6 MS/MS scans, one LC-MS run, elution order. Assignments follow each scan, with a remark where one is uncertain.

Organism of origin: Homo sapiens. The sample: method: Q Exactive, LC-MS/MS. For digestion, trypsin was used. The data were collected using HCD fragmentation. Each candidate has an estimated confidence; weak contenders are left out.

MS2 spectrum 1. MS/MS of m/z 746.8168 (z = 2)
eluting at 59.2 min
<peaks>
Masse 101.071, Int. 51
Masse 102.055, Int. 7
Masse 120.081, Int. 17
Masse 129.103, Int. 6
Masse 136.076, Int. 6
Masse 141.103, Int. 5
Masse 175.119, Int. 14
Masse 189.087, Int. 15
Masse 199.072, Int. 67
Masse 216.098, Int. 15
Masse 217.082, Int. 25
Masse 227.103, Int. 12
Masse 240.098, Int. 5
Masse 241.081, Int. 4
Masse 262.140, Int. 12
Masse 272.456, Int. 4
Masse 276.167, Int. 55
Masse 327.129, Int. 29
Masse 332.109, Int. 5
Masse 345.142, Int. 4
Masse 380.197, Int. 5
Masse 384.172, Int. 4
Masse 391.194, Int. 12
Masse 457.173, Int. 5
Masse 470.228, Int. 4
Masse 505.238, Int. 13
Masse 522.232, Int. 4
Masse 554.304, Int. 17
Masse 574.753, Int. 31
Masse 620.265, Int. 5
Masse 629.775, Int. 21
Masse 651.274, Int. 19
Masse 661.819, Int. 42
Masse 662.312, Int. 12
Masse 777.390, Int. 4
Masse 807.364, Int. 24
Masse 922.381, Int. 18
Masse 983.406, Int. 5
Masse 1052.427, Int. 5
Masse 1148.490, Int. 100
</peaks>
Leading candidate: DTQPEDGVEMDTR [low, 55%]; alternatively N[Deamidated]TQPEDGVEMDTR [very low, 35%]
Peak annotations for the first candidate: Imm-Q = 101.071, Imm-E = 102.055, y1+ = 175.119, a2+ = 189.087, b2-H2O+ = 199.072, b2+ = 217.082, internal PE = 227.103, y2+ = 276.167, b3-H2O+ = 327.129, b3+ = 345.142, y3+ = 391.194, y4+ = 522.232, y10++ = 574.753, y11-H2O++ = 629.775, y5+ = 651.274, y7+ = 807.364, y8+ = 922.381, y10+ = 1148.490

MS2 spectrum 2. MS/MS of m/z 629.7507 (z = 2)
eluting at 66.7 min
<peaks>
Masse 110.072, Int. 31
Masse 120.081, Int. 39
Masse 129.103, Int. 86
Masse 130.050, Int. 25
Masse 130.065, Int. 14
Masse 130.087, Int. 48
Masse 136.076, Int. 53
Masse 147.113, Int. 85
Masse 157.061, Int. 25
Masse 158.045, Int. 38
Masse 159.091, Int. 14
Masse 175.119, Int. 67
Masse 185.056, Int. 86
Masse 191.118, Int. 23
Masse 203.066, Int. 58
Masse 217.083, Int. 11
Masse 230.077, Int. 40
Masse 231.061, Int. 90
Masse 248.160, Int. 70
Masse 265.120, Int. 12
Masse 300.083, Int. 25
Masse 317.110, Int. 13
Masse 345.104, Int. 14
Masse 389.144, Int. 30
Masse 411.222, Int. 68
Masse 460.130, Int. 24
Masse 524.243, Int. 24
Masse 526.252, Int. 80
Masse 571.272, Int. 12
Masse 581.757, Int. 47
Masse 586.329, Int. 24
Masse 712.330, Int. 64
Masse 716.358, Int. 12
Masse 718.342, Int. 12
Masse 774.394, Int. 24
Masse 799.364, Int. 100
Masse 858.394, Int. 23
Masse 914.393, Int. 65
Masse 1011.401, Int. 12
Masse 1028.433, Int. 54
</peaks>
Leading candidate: N[Deamidated]DNDSWDYTK [fairly high, 95%]
Calculated mass: 1257.4786 Da
Organism: Homo sapiens
Residues whose order the peaks leave open: N1-D2
Peak annotations: y1-H2O+ = 129.103, y1-NH3+ = 130.087, Imm-Y = 136.076, y1+ = 147.113, Imm-W = 159.091, a2+ = 203.066, internal DN = 230.077, b2+ = 231.061, y2+ = 248.160, internal YT = 265.120, a3+ = 317.110, b3+ = 345.104, internal DSW = 389.144, y3+ = 411.222, b4+ = 460.130, y4+ = 526.252, y5+ = 712.330, y6+ = 799.364, y7+ = 914.393, y8-NH3+ = 1011.401, y8+ = 1028.433

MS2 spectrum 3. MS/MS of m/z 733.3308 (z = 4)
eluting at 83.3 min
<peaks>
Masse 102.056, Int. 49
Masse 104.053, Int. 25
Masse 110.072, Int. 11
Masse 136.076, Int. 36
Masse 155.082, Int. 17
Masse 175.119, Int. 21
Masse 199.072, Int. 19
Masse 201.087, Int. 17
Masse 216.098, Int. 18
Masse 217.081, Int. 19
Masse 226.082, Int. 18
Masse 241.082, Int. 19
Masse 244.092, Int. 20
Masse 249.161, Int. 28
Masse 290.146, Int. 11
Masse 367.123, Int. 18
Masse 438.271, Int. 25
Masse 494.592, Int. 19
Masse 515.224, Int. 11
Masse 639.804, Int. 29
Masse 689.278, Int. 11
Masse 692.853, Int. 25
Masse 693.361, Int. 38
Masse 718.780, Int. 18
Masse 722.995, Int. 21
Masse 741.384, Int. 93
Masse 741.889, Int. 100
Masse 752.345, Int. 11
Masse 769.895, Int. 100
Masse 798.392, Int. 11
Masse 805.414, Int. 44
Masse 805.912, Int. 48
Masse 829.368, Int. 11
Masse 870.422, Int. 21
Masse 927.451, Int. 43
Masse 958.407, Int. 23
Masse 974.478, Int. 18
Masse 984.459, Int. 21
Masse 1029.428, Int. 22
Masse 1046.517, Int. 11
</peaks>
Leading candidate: EGSESQAEEMNEAGPPLEANTETRPEK [low, 60%]
Peak annotations: a1+ = 102.056, Imm-M = 104.053, y13+++ = 494.592, b7+ = 689.278, y12++ = 692.853, y13++ = 741.384, y13++ iso1 = 741.889, y14++ = 769.895, y15++ = 805.414, y15++ iso1 = 805.912

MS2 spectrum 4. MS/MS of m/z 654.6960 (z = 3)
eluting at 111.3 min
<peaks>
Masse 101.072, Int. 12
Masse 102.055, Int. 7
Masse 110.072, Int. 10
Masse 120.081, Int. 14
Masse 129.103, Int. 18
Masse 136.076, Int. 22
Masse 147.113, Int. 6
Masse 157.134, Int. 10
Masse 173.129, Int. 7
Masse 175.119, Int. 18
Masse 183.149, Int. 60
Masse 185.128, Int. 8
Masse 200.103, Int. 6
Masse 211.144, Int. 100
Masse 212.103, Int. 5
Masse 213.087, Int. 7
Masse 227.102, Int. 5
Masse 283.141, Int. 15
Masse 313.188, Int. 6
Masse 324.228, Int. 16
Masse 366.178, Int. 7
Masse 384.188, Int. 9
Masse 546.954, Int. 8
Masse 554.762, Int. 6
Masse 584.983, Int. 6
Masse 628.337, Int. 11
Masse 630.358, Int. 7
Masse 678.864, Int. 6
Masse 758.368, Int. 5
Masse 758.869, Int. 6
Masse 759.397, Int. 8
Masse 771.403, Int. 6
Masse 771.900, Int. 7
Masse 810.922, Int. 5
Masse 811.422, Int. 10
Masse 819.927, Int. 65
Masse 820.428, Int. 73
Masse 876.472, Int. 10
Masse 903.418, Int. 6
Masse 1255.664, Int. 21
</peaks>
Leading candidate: PLLPGQTPEAAKEAELAAR [fairly high, 90%]
Calculated mass: 1961.0582 Da
Organism: Homo sapiens
Residues whose order the peaks leave open: P1-L2, G5-Q6, P8-K12, A14-A18
Peak annotations: Imm-Q = 101.072, Imm-E = 102.055, internal LA-CO = 157.134, y1+ = 175.119, a2+ = 183.149, internal LA = 185.128, b2+ = 211.144, internal PE = 227.102, internal PGQ = 283.141, b3+ = 324.228, internal PGQT = 384.188, y16+++ = 546.954, y12++ = 628.337, y6+ = 630.358, y13++ = 678.864, y7+ = 759.397, y15++ = 771.403, y15++ iso1 = 771.900, y16-H2O++ = 810.922, y16-NH3++ = 811.422, y16++ = 819.927, y16++ iso1 = 820.428, y17++ = 876.472, y12+ = 1255.664

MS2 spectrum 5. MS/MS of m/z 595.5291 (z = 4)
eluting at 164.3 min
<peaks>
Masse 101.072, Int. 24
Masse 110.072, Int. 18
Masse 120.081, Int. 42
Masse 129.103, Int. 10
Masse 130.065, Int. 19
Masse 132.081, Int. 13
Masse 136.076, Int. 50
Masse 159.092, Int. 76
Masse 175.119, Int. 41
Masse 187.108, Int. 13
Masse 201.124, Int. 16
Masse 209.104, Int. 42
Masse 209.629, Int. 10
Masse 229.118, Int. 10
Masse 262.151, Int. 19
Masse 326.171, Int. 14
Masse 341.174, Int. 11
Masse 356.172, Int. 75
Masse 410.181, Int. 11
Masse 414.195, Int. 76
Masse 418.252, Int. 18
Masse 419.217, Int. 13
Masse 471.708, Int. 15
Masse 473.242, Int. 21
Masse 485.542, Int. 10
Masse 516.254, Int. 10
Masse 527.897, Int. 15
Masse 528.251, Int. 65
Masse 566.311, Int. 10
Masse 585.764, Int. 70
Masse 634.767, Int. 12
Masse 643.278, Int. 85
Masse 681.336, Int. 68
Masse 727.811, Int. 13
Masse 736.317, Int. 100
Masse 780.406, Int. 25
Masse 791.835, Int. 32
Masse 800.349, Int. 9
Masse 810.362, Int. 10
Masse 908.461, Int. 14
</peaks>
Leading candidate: AHFPLDVQWN[Deamidated]DLDYMDSRR [high, 99%]
Calculated mass: 2378.0750 Da
Organism: Homo sapiens
Residues whose order the peaks leave open: A1-H2, P4-L5, Y14-D16, S17-R18
Peak annotations: Imm-Q = 101.072, Imm-H = 110.072, Imm-F = 120.081, Imm-Y = 136.076, Imm-W = 159.092, y1+ = 175.119, internal LD-CO = 201.124, b2+ = 209.104, y3++ = 209.629, internal LD = 229.118, internal PLD = 326.171, b6++ = 341.174, b3+ = 356.172, y6++ = 414.195, y3+ = 418.252, y7++ = 471.708, internal FPLD = 473.242, y4-NH3+ = 516.254, y8++ = 528.251, b5+ = 566.311, y9++ = 585.764, y10-NH3++ = 634.767, y10++ = 643.278, b6+ = 681.336, y11-NH3++ = 727.811, y11++ = 736.317, b7+ = 780.406, y12-NH3++ = 791.835, y12++ = 800.349, y6-NH3+ = 810.362, b8+ = 908.461

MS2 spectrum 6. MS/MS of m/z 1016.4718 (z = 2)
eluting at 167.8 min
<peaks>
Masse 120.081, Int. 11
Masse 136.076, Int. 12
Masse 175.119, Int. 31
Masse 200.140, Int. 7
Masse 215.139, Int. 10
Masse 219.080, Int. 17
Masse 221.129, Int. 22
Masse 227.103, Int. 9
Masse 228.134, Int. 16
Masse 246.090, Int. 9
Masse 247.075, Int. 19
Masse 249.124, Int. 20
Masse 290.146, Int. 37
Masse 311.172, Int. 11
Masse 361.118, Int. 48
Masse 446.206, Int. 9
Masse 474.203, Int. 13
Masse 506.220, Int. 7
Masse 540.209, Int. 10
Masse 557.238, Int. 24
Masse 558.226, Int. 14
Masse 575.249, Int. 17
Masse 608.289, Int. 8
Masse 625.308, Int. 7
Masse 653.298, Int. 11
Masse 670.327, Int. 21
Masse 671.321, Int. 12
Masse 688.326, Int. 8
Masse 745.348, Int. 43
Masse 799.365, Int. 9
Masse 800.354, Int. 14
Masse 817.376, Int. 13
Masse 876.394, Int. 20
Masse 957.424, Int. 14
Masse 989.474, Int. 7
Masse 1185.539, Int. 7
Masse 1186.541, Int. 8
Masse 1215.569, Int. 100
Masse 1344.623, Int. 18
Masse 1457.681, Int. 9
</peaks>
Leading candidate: DMNLTLEPEIMPAATDN[Deamidated]R [high, 99%]
Calculated mass: 2030.9289 Da
Organism: Homo sapiens
Residues whose order the peaks leave open: D1-M2, P8-E9, P12-A14, T15-D16
Peak annotations: y1+ = 175.119, internal NL-CO = 200.140, internal LT = 215.139, a2+ = 219.080, internal EP = 227.103, internal NL = 228.134, internal MN = 246.090, b2+ = 247.075, y2+ = 290.146, b3+ = 361.118, a4+ = 446.206, b4+ = 474.203, y4+ = 506.220, b5-H2O+ = 557.238, b5-NH3+ = 558.226, b5+ = 575.249, y11++ = 608.289, b6-H2O+ = 670.327, b6+ = 688.326, y7+ = 745.348, b7-H2O+ = 799.365, b7-NH3+ = 800.354, b7+ = 817.376, y8+ = 876.394, y9+ = 989.474, y11+ = 1215.569, y12+ = 1344.623, y13+ = 1457.681